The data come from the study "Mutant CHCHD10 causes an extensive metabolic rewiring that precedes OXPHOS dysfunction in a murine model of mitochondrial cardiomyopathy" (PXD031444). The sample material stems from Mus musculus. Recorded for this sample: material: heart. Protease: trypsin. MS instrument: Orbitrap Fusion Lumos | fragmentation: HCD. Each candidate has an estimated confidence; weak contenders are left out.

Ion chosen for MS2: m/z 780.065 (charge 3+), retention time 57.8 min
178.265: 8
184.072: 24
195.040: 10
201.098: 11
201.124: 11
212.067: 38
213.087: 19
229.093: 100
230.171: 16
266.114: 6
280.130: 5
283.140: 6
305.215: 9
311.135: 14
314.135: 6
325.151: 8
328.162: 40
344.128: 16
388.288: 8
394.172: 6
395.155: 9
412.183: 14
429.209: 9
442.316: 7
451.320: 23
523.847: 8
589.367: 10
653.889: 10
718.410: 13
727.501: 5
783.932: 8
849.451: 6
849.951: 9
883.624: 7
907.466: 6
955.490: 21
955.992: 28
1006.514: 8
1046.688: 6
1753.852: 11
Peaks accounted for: a2 (201.098), internal-VT (201.124), b2-NH3 (212.067), internal-PD (213.087), b2 (229.093), whole tag (305.215), b3-NH3 (311.135), internal-TPD (314.135), b3 (328.162), internal-PDM (344.128), b4-NH3 (412.183), b4 (429.209), y2++ (442.316), y1 (451.320), y3++ (523.847), y4++ (589.367), y5++ (653.889), y6++ (718.410), y7++ (783.932), y8++ (849.451), y8++ 13C (849.951), y2 (883.624), y10++ (955.490), y10++ 13C (955.992), y3 (1046.688)
Peptide: NNVTPDMMEEMYK[+304.2071]K[+304.2071]
Confidence: 99%
PTMs: a TMTpro tag on K13 and a TMTpro tag on K14
Molecular formula: C88[13C]14H166N20[15N]4O31S3
Calculated monoisotopic mass: 2337.1664 Da
Explained intensity: 76%
Cleavages seen: 11 of 13
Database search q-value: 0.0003
Protein match: Large ribosomal subunit protein uL18 (Rpl5, P47962)
Location: 229-242
Protein's organism: Mus musculus
Observed mass: 2337.173 Da
Order taken from the database: P5-D6